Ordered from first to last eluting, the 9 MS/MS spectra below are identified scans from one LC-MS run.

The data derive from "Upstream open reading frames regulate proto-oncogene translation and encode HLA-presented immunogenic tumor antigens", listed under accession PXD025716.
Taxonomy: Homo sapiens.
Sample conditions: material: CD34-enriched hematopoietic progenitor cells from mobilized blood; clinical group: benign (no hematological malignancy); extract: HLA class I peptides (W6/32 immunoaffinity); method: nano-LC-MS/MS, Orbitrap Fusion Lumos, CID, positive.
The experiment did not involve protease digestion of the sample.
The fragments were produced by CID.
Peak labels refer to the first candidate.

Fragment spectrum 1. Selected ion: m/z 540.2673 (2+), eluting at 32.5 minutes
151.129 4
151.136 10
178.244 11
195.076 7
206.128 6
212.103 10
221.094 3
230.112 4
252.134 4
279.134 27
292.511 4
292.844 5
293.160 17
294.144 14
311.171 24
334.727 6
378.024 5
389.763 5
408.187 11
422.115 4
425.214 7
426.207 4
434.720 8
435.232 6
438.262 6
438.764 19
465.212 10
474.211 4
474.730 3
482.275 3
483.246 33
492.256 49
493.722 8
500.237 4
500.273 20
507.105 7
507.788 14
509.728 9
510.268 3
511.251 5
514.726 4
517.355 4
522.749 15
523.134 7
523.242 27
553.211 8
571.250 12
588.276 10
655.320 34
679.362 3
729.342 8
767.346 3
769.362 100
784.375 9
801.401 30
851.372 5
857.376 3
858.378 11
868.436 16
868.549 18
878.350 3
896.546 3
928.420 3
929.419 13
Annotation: 195.076 = b2-NH3, 212.103 = b2, 279.134 = y2, 293.160 = b3-H2O, 294.144 = b3-NH3, 311.171 = b3, 408.187 = b4-NH3, 425.214 = b4, 426.207 = y7-NH3++, 434.720 = y7++, 435.232 = y3, 474.730 = y8-NH3++, 483.246 = y8++, 492.256 = y4, 571.250 = b5-NH3, 588.276 = b5, 655.320 = y5, 769.362 = y6, 784.375 = b7-NH3, 801.401 = b7, 868.436 = y7
Peptide call: NPVNYGRPY
Estimated probability: 99%
From protein: 18S rRNA aminocarboxypropyltransferase (TSR3, Q9UJK0)
Residues: 152-160
Order taken from the database: P8-Y9

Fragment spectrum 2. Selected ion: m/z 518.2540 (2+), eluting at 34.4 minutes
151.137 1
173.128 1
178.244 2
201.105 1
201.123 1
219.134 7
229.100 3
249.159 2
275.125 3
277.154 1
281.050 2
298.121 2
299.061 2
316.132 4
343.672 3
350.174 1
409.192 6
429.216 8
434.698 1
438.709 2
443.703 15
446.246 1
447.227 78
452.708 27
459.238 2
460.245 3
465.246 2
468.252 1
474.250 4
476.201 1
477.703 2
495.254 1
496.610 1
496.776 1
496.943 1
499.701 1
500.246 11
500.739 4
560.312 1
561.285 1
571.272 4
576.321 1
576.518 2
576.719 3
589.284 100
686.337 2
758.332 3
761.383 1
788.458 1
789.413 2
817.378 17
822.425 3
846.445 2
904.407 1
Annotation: 201.105 = int PM-CO, 201.123 = y2-H2O, 219.134 = y2, 229.100 = int PM, 275.125 = b2, 298.121 = int PMS-H2O, 316.132 = int PMS, 343.672 = b6++, 350.174 = y3, 409.192 = b7++, 429.216 = y4-H2O, 443.703 = b8-H2O++, 447.227 = y4, 452.708 = b8++, 476.201 = b4, 560.312 = y5, 561.285 = a5, 571.272 = b5-H2O, 589.284 = b5, 686.337 = b6, 761.383 = y7, 817.378 = b7, 904.407 = b8
Peptide call: HHSNIPMSL
Estimated probability: 99%
From protein: Ubiquitin carboxyl-terminal hydrolase 34 (USP34, Q70CQ2)
Residues: 3081-3089
Order taken from the database: S3-N4

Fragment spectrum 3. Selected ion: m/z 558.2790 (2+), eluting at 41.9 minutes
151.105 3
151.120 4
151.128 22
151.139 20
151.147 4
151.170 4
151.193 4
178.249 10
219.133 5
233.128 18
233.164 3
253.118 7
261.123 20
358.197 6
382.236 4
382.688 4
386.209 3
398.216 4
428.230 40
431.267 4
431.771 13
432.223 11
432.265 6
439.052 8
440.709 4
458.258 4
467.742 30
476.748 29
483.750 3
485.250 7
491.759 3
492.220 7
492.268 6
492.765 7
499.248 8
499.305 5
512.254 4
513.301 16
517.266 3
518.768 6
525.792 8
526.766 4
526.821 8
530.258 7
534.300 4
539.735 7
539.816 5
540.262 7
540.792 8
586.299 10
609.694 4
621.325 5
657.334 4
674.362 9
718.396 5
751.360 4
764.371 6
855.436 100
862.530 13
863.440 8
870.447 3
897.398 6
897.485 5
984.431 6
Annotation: 233.128 = a2, 253.118 = y2, 261.123 = b2, 382.688 = b7++, 432.223 = b8++, 467.742 = b9++, 476.748 = y9++, 512.254 = b5-H2O, 530.258 = b5, 586.299 = y5, 657.334 = y6, 764.371 = b7, 855.436 = y8, 863.440 = b8
Peptide call: YPPTAPHVAY
Estimated probability: 99%
From protein: PAN2-PAN3 deadenylation complex subunit PAN3 (PAN3, Q58A45)
Residues: 424-433
Order taken from the database: P3-T4, P6-H7

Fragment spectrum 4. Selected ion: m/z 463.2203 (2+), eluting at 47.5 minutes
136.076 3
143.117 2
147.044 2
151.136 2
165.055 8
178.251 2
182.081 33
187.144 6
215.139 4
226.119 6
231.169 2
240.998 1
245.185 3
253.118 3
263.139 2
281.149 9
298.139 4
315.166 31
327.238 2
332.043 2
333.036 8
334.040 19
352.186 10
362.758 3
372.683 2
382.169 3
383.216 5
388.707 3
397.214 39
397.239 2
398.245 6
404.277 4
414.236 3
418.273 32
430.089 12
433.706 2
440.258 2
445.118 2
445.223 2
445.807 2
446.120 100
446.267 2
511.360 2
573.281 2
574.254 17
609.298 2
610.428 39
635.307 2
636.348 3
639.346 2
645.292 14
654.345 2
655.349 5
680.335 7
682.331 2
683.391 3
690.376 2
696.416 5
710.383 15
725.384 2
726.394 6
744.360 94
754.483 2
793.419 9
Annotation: 136.076 = imm Y, 182.081 = y1, 263.139 = y2-H2O, 281.149 = y2, 352.186 = y3, 574.254 = b5, 645.292 = b6, 744.360 = b7
Peptide call: TPM[Oxidation]EVAVY
Estimated probability: 90%
From protein: TSC22 domain family protein 3 (TSC22D3, Q99576)
Residues: 8-15
Order taken from the database: T1-V5

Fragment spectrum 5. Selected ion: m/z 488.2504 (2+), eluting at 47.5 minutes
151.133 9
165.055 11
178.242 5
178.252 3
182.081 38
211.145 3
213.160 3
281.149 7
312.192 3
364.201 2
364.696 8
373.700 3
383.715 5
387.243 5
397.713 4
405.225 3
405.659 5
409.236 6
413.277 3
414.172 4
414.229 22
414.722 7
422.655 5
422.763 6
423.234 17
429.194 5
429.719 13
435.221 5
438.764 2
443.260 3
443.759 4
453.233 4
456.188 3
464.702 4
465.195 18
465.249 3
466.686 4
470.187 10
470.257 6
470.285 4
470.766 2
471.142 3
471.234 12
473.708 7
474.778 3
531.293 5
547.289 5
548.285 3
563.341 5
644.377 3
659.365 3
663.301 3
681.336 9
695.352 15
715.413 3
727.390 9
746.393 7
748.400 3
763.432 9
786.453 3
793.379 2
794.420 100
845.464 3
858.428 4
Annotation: 182.081 = y1, 211.145 = b2, 281.149 = y2, 397.713 = b7++, 548.285 = b5, 681.336 = int PHEAFV, 695.352 = b6, 794.420 = b7
Peptide call: IPHEAFVY
Estimated probability: 98%
From protein: 4'-phosphopantetheine phosphatase (PANK4, Q9NVE7)
Residues: 162-169
Order taken from the database: I1-P2, H3-A5

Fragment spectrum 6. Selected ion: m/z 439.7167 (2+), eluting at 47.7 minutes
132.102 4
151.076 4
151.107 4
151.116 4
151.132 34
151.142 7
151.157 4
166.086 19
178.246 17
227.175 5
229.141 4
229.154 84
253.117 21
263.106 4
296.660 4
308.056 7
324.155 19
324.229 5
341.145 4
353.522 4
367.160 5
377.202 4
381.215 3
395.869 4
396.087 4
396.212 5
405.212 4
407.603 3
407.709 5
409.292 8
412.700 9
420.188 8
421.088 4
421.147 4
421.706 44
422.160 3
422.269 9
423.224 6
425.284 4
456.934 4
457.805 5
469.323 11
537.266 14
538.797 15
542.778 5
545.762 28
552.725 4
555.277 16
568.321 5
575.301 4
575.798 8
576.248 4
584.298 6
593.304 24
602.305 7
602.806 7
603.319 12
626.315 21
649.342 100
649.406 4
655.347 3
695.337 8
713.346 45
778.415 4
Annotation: 166.086 = y1, 253.117 = y2, 324.155 = y3, 367.160 = b4-H2O, 405.212 = y4-H2O, 423.224 = y4, 537.266 = b6-H2O, 555.277 = b6, 626.315 = b7, 695.337 = b8-H2O, 713.346 = b8
Peptide call: EPASAVASF
Estimated probability: 95%
From protein: GPI-specific phospholipase A2-like PGAP3 (PGAP3, Q96FM1)
Residues: 104-112
Order taken from the database: E1-A5

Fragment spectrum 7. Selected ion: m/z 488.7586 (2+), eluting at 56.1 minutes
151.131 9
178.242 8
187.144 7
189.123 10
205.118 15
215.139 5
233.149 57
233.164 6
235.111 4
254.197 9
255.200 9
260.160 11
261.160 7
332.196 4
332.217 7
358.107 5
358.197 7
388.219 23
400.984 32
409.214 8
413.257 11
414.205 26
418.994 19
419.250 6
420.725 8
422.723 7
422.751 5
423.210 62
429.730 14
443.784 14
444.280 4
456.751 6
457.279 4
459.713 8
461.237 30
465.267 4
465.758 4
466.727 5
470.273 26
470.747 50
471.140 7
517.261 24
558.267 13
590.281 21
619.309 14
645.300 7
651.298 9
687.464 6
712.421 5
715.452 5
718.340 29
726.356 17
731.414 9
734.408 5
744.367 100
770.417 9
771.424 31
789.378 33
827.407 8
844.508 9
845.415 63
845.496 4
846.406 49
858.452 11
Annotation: 215.139 = y2-H2O, 233.149 = y2, 332.217 = y3, 414.205 = b8-H2O++, 419.250 = y4, 423.210 = b8++, 558.267 = b5, 645.300 = b6, 726.356 = b7-H2O, 734.408 = y7-H2O, 744.367 = b7, 827.407 = b8-H2O, 845.415 = b8
Peptide call: SHSVFSVTI
Estimated probability: 99%
From protein: Kinesin-like protein KIF11 (KIF11, P52732)
Residues: 235-243
Order taken from the database: S1-F5

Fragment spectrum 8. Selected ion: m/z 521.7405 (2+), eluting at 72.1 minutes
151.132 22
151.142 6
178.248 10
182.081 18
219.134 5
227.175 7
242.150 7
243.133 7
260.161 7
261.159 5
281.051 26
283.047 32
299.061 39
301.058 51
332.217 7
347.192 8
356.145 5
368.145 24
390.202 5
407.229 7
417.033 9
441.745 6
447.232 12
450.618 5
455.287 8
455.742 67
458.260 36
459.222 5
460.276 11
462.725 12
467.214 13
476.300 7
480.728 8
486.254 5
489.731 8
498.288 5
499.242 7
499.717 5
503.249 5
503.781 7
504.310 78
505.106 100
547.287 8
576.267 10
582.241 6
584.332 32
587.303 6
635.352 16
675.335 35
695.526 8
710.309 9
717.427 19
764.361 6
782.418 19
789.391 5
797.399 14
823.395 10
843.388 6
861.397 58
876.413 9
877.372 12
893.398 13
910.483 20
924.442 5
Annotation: 182.081 = y1, 368.145 = y3, 467.214 = y4, 576.267 = b5, 582.241 = y5, 675.335 = b6, 843.388 = b8-H2O, 861.397 = b8
Peptide call: EAFLDVGEY
Estimated probability: 95%
From protein: General transcription factor 3C polypeptide 3 (GTF3C3, Q9Y5Q9)
Residues: 429-437
Order taken from the database: E1-L4, G7-E8

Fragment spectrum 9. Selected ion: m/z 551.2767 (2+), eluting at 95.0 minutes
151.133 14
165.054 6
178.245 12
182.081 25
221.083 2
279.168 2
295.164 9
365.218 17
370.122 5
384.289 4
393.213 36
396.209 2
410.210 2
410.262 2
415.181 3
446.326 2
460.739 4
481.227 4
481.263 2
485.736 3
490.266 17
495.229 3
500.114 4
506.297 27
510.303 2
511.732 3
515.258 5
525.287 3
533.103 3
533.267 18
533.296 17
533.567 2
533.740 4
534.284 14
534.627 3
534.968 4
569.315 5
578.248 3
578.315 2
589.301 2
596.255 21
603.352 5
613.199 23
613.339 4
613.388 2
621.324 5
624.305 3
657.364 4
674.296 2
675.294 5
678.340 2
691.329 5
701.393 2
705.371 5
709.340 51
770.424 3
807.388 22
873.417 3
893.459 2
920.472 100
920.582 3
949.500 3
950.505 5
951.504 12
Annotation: 182.081 = y1, 295.164 = y2, 365.218 = a4, 393.213 = b4, 415.181 = int IDGE, 481.227 = y4, 506.297 = b5, 578.248 = y5-H2O, 596.255 = y5, 621.324 = b6, 678.340 = b7, 691.329 = y6-H2O, 709.340 = y6, 807.388 = b8, 893.459 = y8, 920.472 = b9
Peptide call: [Gln->pyro-Glu]-QPAIIDGELY
Estimated probability: 99%
From protein: Nuclear migration protein nudC (NUDC, Q9Y266)
Residues: 214-223
Order taken from the database: Q1-P2, A3-I4